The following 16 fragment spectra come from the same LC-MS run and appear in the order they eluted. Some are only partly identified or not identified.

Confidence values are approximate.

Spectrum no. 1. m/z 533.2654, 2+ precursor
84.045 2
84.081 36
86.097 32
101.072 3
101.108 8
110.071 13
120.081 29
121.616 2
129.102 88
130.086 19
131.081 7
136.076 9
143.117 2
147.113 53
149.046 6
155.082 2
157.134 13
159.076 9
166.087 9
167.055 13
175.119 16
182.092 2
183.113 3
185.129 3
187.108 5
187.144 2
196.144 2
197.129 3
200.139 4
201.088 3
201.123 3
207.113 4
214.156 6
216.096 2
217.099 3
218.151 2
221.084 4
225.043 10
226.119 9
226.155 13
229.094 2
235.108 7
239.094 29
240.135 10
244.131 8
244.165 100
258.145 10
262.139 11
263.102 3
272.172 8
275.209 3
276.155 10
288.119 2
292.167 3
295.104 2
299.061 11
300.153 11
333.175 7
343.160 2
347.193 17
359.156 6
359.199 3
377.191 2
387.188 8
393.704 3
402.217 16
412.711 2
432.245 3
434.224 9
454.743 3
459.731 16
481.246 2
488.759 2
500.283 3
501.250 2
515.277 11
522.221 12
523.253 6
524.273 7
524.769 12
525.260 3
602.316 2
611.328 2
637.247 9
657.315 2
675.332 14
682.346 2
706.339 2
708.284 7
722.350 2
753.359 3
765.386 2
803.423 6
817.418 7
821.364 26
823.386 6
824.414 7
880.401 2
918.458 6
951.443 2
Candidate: LADYKDDPK with an M+1 precursor
Probability correct: 99%
Calculated monoisotopic mass: 1063.5186 Da; Share of listed intensity explained: 47%
Identified fragments:
ion	m/z
immonium K-NH3	84.081
immonium L/I	86.097
immonium K	101.108
y1-H2O	129.102
y1-NH3	130.086
immonium Y	136.076
y1	147.113
a2	157.134
b2	185.129
y2-H2O	226.155
y2	244.165
b3	300.153
int. KDD	359.156
y3	359.199
int. DYKD	522.221
y5	602.316
b6	706.339
y6	765.386
b7	821.364
y7	880.401
y8	951.443

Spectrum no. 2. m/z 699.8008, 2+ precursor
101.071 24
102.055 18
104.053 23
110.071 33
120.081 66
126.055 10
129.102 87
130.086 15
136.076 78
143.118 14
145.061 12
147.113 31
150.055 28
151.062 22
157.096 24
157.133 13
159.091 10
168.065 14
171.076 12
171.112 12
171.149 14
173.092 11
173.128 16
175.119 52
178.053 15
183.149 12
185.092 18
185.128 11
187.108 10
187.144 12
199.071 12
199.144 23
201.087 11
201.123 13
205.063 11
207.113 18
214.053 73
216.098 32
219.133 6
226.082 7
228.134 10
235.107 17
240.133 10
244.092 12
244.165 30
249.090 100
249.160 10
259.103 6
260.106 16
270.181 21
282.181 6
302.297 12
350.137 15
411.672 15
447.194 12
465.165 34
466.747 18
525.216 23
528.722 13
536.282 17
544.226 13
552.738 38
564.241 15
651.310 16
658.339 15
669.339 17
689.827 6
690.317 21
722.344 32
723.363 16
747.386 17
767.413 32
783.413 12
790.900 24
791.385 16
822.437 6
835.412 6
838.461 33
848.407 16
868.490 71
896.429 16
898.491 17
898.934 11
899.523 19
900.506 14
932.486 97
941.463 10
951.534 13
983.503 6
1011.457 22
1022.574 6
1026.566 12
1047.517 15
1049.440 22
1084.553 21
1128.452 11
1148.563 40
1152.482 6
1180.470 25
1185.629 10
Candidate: SGNEDEFRNMVT
Probability correct: 65%
Identified fragments:
ion	m/z
y1-H2O	102.055
immonium M	104.053
immonium F	120.081
b2	145.061
y2-H2O	201.123
y2	219.133
b3	259.103
y4-NH3	447.194
b9^2	525.216
y7	896.429
y8	1011.457
b9	1049.440
b10	1180.470

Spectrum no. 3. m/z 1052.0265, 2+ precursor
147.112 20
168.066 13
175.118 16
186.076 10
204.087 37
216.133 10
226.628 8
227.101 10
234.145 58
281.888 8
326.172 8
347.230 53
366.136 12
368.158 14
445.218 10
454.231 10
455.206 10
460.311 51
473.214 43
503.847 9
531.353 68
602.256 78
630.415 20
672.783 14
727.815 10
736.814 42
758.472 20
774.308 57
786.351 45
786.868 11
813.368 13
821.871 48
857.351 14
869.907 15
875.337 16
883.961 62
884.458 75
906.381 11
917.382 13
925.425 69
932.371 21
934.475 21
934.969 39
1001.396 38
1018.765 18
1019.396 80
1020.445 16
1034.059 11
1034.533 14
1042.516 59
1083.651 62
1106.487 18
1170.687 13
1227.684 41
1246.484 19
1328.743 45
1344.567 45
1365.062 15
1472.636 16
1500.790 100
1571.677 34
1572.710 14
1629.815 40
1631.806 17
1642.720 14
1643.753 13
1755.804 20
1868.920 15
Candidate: YATHEGDTGSPEVQVALLSK with an M+1 precursor
Probability correct: 99%
Calculated monoisotopic mass: 2101.0328 Da; Share of listed intensity explained: 81%
Identified fragments:
ion	m/z
y1	147.112
y2-H2O	216.133
int. PE	227.101
y2	234.145
int. PEV	326.172
y3	347.230
int. THE	368.158
a4	445.218
int. PEVQ	454.231
b4-H2O	455.206
y4	460.311
b4	473.214
y5	531.353
b5	602.256
y6	630.415
b13^2	672.783
b14-H2O^2	727.815
b14^2	736.814
y7	758.472
b7	774.308
b15^2	786.351
b16-NH3^2	813.368
b16^2	821.871
b8-H2O	857.351
b17-NH3^2	869.907
b8	875.337
y17^2	883.961
y17^2 13C	884.458
b9	932.371
y18^2	934.475
b18^2	934.969
b10-H2O	1001.396
b10	1019.396
prec-H2O^2	1042.516
y10	1083.651
y11	1170.687
y12	1227.684
y13	1328.743
b13	1344.567
b14	1472.636
y15	1500.790
b15	1571.677
y16	1629.815
b16	1642.720
b17	1755.804
b18	1868.920

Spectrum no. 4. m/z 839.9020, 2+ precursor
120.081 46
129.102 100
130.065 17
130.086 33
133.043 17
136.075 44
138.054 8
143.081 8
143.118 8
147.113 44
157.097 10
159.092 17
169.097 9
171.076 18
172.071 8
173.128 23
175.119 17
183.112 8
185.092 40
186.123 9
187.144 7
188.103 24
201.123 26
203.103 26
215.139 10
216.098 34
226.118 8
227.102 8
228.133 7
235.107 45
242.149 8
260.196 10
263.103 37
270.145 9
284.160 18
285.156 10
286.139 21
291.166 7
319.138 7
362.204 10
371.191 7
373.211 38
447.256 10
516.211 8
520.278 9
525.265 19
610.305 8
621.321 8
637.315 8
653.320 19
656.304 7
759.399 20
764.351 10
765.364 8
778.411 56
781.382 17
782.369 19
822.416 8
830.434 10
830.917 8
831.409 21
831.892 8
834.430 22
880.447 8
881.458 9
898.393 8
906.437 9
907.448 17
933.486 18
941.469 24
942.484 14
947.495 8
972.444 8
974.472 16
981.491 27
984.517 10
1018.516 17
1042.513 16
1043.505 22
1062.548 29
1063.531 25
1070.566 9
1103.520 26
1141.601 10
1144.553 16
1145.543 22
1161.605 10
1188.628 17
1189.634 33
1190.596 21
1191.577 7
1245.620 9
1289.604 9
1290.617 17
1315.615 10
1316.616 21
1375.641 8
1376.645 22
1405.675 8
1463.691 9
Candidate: NTGDEVEVNVTFPEK with an M+1 precursor
Probability correct: 99%
Calculated monoisotopic mass: 1676.7893 Da; Share of listed intensity explained: 26%
Identified fragments:
ion	m/z
immonium F	120.081
y1-H2O	129.102
y1-NH3	130.086
y1	147.113
a2	188.103
b2	216.098
y3	373.211
y4	520.278
y5	621.321
y11-NH3^2	637.315
y14^2	782.369
y7	834.430
y8	933.486
y9	1062.548
y10	1161.605
y12	1405.675

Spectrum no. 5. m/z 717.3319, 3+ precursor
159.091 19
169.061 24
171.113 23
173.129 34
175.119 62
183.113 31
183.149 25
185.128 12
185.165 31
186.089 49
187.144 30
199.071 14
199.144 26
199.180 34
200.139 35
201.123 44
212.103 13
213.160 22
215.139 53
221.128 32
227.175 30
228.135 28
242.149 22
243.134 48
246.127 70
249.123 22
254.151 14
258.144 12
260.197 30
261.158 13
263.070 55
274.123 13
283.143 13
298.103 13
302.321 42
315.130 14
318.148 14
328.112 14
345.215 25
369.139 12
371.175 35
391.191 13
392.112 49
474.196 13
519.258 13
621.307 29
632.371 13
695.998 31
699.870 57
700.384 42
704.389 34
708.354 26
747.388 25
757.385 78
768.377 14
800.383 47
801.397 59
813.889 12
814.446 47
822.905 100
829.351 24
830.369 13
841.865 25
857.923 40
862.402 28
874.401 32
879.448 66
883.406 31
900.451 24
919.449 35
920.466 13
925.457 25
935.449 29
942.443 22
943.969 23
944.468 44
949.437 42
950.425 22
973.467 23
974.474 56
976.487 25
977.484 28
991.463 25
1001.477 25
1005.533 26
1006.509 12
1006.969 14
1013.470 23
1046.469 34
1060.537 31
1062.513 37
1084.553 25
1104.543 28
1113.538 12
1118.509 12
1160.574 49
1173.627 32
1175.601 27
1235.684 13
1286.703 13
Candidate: M(+15.99)DELMDSLNSHLDKISER with an M+1 precursor
Probability correct: 99%
Calculated monoisotopic mass: 2147.9827 Da; Share of listed intensity explained: 22%
Identified fragments:
ion	m/z
y1	175.119
b2-CH4SO	199.071
b2	263.070
b3-CH4SO	328.112
y3	391.191
b3	392.112
y5	632.371
y12^2	699.870
y13^2	757.385
y14^2	822.905
y15^2	879.448
y16-NH3^2	935.449
y16^2	943.969
y16^2 13C	944.468
y17^2	1001.477

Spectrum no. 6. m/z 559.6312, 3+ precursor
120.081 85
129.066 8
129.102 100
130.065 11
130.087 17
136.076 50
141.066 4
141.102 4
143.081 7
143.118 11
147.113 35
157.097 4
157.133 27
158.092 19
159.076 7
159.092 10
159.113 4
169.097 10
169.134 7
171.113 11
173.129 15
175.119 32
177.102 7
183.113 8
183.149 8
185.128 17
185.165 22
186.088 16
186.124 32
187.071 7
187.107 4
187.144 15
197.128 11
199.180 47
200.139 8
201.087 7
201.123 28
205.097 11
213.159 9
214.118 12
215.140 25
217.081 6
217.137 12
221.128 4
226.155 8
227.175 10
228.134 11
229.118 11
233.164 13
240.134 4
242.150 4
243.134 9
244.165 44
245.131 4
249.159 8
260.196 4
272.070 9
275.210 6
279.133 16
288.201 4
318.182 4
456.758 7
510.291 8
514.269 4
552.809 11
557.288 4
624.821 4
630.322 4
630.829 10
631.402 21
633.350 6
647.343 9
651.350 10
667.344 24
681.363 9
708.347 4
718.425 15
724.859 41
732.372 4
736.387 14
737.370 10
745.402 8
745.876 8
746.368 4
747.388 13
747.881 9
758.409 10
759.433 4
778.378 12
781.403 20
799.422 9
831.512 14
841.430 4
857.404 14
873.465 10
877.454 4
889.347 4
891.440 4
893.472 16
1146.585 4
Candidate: GKEILDHFSEYLPK with an M+1 precursor
Probability correct: 99%
Calculated monoisotopic mass: 1674.8617 Da; Share of listed intensity explained: 32%
Identified fragments:
ion	m/z
immonium F	120.081
y1-H2O	129.102
y1-NH3	130.087
immonium Y	136.076
y1	147.113
b2-NH3	169.097
b2	186.124
y2-H2O	226.155
y2	244.165
b9^2	514.269
y10^2	624.821
y11^2	681.363
b12-NH3^2	708.347
y6	736.387
y12-NH3^2	737.370
y12^2	745.876

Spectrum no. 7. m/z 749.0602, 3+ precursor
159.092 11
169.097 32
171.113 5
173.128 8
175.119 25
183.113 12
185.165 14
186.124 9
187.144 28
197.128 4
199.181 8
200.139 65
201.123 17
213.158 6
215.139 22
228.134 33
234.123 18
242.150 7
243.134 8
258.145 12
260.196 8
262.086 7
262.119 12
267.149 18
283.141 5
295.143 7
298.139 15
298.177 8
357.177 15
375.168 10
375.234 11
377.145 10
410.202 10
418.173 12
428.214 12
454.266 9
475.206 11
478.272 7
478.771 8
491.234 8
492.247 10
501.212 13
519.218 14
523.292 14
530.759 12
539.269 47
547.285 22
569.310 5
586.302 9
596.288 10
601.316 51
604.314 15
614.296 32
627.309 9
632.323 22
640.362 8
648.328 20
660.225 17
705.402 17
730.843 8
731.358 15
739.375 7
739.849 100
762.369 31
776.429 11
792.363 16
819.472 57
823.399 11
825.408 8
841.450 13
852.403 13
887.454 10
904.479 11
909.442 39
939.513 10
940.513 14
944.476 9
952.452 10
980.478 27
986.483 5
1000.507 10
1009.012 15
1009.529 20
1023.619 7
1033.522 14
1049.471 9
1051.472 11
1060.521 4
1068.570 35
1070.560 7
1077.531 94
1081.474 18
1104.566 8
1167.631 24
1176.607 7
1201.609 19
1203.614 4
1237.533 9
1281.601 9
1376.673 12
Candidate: NIEAAQLKAEVPAFNTGDTVR with an M+1 precursor
Probability correct: 99%
Calculated monoisotopic mass: 2243.1546 Da; Share of listed intensity explained: 36%
Identified fragments:
ion	m/z
y1	175.119
a2	200.139
b2	228.134
b3	357.177
y3	375.234
b4-H2O	410.202
b4	428.214
y10-NH3^2	530.759
y10^2	539.269
y5	547.285
b6	627.309
y6	648.328
y7	762.369
y8	909.442
b9	939.513
b9 13C	940.513
y9	980.478
y19-NH3^2	1000.507
y19^2	1009.012
y10-NH3	1060.521
b10	1068.570
y10	1077.531
b11	1167.631
y11	1176.607
y13	1376.673

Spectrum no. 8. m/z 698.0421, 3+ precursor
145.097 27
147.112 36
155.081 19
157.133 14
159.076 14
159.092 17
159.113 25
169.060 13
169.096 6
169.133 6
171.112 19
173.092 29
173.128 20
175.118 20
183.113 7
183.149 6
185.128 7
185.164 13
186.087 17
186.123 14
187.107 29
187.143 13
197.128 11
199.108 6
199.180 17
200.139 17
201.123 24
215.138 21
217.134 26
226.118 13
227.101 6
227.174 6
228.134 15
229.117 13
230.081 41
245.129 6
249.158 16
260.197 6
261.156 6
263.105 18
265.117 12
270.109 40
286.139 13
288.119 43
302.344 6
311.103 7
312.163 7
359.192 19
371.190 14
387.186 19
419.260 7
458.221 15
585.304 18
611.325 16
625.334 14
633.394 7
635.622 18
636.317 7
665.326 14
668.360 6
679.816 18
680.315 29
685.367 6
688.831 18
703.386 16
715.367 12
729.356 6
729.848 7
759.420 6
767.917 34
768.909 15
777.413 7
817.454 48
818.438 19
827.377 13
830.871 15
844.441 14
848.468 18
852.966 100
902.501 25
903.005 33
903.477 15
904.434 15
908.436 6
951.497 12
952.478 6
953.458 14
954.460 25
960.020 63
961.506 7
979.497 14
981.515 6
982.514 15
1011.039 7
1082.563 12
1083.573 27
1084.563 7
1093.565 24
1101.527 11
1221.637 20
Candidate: ATDVAVEAIKNMSQTISGKK with an M+1 precursor
Probability correct: 99%
Calculated monoisotopic mass: 2090.1042 Da; Share of listed intensity explained: 42%
Identified fragments:
ion	m/z
a2	145.097
y1	147.112
b2-H2O	155.081
b2	173.092
b3-H2O	270.109
int. DVA	286.139
b3	288.119
a4	359.192
int. AVEA	371.190
b4	387.186
y4	419.260
b5	458.221
y11^2	611.325
y6	633.394
y13^2	703.386
y14^2	767.917
y15^2	817.454
y16-NH3^2	844.441
y8	848.468
y16^2	852.966
y17^2	902.501
y17^2 13C	903.005
y18-NH3^2	951.497
y18^2	960.020
y9-H2O	961.506
b10-NH3	981.515
b10-NH3 13C	982.514
y10	1093.565

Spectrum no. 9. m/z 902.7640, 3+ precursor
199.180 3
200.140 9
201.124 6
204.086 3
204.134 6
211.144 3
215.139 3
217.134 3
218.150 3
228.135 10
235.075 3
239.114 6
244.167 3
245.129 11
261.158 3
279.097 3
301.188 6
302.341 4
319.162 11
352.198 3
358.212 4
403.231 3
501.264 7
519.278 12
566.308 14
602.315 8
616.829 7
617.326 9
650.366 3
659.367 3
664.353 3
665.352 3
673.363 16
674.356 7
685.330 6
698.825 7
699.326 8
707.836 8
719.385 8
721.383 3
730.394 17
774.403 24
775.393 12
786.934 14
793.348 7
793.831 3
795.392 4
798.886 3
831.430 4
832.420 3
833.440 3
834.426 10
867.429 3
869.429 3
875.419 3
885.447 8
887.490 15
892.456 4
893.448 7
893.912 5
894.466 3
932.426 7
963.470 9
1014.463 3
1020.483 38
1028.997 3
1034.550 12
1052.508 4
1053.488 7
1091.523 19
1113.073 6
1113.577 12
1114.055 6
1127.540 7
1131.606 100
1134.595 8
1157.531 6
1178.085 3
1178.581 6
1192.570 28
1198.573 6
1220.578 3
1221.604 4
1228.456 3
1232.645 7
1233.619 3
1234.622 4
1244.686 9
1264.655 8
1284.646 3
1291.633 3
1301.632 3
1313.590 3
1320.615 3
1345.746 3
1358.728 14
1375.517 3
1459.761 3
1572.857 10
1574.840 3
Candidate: YDSTQGKYALADTVTAGEDSITVDGK with an M+1 precursor
Probability correct: 99%
Calculated monoisotopic mass: 2704.2715 Da; Share of listed intensity explained: 26%
Identified fragments:
ion	m/z
y2	204.134
b2	279.097
y3	319.162
y5-H2O	501.264
y5	519.278
b13-H2O^2	698.825
b13-NH3^2	699.326
b13^2	707.836
y7	719.385
b15-H2O^2	798.886
y8	834.426
y9	963.470
b9	1014.463
y10	1020.483
y11	1091.523
b10	1127.540
y12	1192.570
b11	1198.573
y13	1291.633
b12	1313.590

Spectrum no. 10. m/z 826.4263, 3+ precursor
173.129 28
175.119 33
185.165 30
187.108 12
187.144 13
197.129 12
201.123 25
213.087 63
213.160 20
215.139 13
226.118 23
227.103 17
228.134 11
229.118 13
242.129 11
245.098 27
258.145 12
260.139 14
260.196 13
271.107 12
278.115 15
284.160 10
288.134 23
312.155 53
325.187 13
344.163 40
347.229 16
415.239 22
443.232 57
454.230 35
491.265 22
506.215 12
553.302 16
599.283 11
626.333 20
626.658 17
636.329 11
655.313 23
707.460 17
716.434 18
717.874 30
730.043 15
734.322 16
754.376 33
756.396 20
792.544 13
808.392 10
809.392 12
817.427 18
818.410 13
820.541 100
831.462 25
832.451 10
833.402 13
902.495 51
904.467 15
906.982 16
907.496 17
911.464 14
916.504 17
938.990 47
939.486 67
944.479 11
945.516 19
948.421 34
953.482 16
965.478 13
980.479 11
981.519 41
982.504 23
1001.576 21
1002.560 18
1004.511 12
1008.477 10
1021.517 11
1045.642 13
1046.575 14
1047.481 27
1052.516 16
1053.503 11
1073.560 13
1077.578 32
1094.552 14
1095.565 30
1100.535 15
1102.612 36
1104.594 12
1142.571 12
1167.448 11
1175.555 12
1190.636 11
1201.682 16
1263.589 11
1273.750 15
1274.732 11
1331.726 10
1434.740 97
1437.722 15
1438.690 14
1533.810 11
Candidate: WTPDVPM(+15.99)VVPEINPQHMEVIK with an M+2 precursor
Probability correct: 85%
Calculated monoisotopic mass: 2474.2338 Da; Share of listed intensity explained: 22%
Identified fragments:
ion	m/z
a2	260.139
y2	260.196
b2	288.134
y8^2	491.265
b5	599.283
y12^2	717.874
y19^3	730.043
y16-CH4SO^2	906.982
y16^2	938.990
y16^2 13C	939.486
y8	981.519
y19^2	1094.552
y9	1095.565
y10-H2O	1190.636
y12	1434.740
y13	1533.810

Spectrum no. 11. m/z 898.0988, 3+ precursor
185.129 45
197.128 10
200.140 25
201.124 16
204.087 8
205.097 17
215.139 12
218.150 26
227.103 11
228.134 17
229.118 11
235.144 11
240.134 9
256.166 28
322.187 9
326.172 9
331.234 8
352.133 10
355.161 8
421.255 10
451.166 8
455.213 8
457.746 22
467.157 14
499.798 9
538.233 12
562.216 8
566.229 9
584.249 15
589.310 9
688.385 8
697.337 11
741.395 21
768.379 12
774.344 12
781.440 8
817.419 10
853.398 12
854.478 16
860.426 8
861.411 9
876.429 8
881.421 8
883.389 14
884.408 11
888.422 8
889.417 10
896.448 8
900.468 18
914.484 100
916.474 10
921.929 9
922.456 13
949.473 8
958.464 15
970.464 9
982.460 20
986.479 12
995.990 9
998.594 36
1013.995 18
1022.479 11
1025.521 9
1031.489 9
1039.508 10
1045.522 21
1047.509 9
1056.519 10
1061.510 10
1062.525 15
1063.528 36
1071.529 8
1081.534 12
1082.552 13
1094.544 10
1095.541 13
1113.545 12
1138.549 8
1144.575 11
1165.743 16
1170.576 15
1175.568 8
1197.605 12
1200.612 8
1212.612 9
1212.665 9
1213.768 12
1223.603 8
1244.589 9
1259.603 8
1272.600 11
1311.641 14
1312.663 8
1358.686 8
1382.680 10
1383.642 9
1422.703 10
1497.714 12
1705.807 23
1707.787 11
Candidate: FGM(+15.99)DVVLAHPEGYDVMPEVEEIAK with an M+1 precursor
Probability correct: 99%
Calculated monoisotopic mass: 2690.2608 Da; Share of listed intensity explained: 41%
Identified fragments:
ion	m/z
y2-H2O	200.140
y2-NH3	201.124
b2	205.097
y2	218.150
int. LAH	322.187
int. PEV	326.172
y3	331.234
b3	352.133
int. VLAH	421.255
int. PEVE	455.213
y8^2	457.746
b4	467.157
a5	538.233
int. PEGYD	562.216
b5	566.229
y5	589.310
y6	688.385
int. PEVEEI	697.337
b14^2	774.344
y7	817.419
y15^2	853.398
prec-CH4SO^3	876.429
y8	914.484
y16^2	921.929
b9	986.479
y18^2	1013.995
y9	1045.522
y19^2	1063.528
y10	1144.575
y21^2	1170.576
y11	1259.603
y23^2	1272.600
y12	1422.703
y15	1705.807

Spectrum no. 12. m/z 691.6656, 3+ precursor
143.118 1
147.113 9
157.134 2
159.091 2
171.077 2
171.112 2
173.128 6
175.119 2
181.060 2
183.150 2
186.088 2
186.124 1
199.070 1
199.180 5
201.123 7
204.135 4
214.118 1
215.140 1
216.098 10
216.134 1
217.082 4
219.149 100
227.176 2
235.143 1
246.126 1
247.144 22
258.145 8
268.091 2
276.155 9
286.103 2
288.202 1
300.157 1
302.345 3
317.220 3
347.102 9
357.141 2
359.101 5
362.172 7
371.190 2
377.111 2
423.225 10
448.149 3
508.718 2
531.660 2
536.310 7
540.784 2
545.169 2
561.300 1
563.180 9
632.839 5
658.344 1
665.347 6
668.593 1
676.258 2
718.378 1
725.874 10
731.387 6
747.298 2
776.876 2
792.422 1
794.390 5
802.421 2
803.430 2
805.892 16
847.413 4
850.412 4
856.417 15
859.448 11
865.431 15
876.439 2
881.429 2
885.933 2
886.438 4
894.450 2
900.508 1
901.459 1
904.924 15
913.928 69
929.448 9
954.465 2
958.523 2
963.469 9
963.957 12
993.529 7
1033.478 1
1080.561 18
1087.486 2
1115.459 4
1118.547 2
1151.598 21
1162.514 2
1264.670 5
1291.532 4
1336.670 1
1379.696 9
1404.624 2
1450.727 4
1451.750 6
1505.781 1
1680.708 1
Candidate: SQSAFSEDGLAVGAGLEDLGK and a sodium ion in place of a proton (+21.982 Da), position not fixed by the fragments
Probability correct: 40%
Identified fragments:
ion	m/z
y1	147.113
y2-H2O	186.124
b2-NH3	199.070
y2	204.135
b2	216.098
b3-NH3	286.103
y3	317.220
b4-NH3	357.141
y7	731.387
y16^2	776.876
y8	802.421
y8 13C	803.430
y17^2	850.412
y9	859.448
y18^2	885.933
y18^2 13C	886.438
y19^2	929.448
y10	958.523
b11	1115.459
y14	1336.670

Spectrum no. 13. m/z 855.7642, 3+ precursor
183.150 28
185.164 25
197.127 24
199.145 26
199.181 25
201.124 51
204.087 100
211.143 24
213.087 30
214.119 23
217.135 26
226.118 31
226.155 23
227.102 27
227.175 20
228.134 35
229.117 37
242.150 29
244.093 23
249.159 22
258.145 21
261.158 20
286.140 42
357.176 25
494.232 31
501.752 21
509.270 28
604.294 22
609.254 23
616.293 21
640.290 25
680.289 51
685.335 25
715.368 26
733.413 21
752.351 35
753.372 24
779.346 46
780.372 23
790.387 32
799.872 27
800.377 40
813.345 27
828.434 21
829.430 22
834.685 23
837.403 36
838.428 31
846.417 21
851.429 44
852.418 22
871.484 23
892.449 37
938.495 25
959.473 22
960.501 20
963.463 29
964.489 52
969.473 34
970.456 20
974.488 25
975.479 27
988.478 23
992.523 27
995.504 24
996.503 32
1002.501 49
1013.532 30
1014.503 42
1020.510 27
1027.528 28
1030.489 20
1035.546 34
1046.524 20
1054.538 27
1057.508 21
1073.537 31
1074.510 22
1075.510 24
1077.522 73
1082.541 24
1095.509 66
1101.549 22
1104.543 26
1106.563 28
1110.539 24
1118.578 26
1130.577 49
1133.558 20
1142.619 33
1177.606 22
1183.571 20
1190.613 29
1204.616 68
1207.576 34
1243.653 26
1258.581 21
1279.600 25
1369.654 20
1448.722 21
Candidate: QIANVASISASDETVGQLVADAM(+15.99)EK with an M+2 precursor
Probability correct: 85%
Calculated monoisotopic mass: 2562.2483 Da; Share of listed intensity explained: 19%
Identified fragments:
ion	m/z
b2	242.150
y2-H2O	258.145
y4	494.232
y9-H2O^2	501.752
b5-NH3	509.270
y5	609.254
y6-CH4SO	616.293
y6	680.289
y14-H2O^2	752.351
y7	779.346
y8	892.449
b10-NH3	938.495
y9-H2O	1002.501
y10-CH4SO	1013.532
y9	1020.510
y10	1077.522
b14-H2O	1369.654

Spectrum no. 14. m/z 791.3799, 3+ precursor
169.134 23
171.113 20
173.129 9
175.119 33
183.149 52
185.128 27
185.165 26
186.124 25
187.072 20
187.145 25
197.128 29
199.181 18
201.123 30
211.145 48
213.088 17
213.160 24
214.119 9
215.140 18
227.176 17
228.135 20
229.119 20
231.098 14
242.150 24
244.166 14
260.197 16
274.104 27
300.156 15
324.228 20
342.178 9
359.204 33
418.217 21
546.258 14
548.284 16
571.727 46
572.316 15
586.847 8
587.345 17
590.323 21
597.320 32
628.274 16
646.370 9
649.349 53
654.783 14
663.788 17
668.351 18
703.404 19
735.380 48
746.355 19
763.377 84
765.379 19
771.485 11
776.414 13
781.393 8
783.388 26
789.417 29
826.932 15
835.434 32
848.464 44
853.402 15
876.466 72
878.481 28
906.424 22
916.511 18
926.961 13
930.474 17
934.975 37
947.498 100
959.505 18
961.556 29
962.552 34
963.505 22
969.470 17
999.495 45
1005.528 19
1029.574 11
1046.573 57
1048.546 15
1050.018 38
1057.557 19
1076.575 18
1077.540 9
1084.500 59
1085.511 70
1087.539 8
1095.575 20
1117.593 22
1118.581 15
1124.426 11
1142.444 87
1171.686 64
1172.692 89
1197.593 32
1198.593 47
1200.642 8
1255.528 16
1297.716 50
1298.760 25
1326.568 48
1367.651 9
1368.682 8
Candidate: SGETEDTTIADLAVALNTC(+57.02)QIK and a sodium ion in place of a proton (+21.982 Da), position not fixed by the fragments
Probability correct: 90%
Identified fragments:
ion	m/z
int. AVA	242.150
y2	260.197
b3	274.104
y4	548.284
y6-NH3	746.355
y6	763.377
y14^2	776.414
y15^2	826.932
y7	876.466
y8-NH3	930.474
y17^2	934.975
y8	947.498
y18^2	999.495
y9	1046.573
y19^2	1050.018
y10	1117.593
b11-H2O	1124.426
b11	1142.444
b12	1255.528
b13	1326.568

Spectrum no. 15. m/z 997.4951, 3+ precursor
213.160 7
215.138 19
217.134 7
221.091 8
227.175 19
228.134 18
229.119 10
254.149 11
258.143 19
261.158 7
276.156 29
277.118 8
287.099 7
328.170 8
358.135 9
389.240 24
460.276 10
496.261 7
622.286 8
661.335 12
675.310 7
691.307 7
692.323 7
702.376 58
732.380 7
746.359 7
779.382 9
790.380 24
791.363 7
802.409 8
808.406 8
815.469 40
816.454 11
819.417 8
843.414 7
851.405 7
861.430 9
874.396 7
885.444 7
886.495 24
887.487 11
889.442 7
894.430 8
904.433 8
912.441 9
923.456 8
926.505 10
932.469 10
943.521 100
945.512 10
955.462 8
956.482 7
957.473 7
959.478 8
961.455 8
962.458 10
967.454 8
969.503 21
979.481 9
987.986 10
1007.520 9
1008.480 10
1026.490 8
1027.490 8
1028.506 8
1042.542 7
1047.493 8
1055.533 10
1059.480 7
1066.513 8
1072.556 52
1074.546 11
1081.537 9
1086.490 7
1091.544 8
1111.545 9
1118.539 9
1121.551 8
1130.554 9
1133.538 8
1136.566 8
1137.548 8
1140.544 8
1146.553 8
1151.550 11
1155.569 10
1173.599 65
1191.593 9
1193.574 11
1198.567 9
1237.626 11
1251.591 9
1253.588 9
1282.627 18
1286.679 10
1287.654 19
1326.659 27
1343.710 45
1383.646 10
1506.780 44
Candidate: MTLFESVFAGNDAVYGLTEGAINQAIEK with an M+2 precursor
Probability correct: 95%
Calculated monoisotopic mass: 2987.4586 Da; Share of listed intensity explained: 53%
Identified fragments:
ion	m/z
int. TL	215.138
int. YG	221.091
int. IN	228.134
y2-H2O	258.143
int. LF	261.158
y2	276.156
int. FE	277.118
int. GND	287.099
b3-H2O	328.170
int. AGND	358.135
y3	389.240
y4	460.276
b5	622.286
b6-H2O	691.307
y6	702.376
b7-H2O	790.380
b7	808.406
y7	815.469
y8	886.495
y9-NH3	926.505
y9	943.521
b8	955.462
b9-H2O	1008.480
b9	1026.490
b9 13C	1027.490
y10-NH3	1055.533
y10	1072.556
y11	1173.599
y12	1286.679
y13	1343.710
b13	1383.646
y14	1506.780

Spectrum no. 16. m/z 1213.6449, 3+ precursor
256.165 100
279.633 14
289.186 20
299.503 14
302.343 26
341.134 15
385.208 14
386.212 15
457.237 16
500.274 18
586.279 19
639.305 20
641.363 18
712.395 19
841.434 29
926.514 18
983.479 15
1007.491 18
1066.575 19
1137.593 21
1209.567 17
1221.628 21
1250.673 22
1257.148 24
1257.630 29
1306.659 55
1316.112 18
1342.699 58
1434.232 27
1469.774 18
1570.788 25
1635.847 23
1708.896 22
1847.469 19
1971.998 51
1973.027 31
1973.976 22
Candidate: IAALEGGSAALAVASGAAAITYTIENLAQQGDHIVAAK with an M+2 precursor
Probability correct: 85%
Calculated monoisotopic mass: 3635.9159 Da; Share of listed intensity explained: 34%
Identified fragments:
ion	m/z
b3	256.165
y3	289.186
int. AALE	385.208
b10	841.434
y11	1137.593
y24^2	1221.628
y12	1250.673
y25^2	1257.148
y30^2	1469.774
y18	1971.998

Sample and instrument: The protein sample was treated with trypsin for digestion.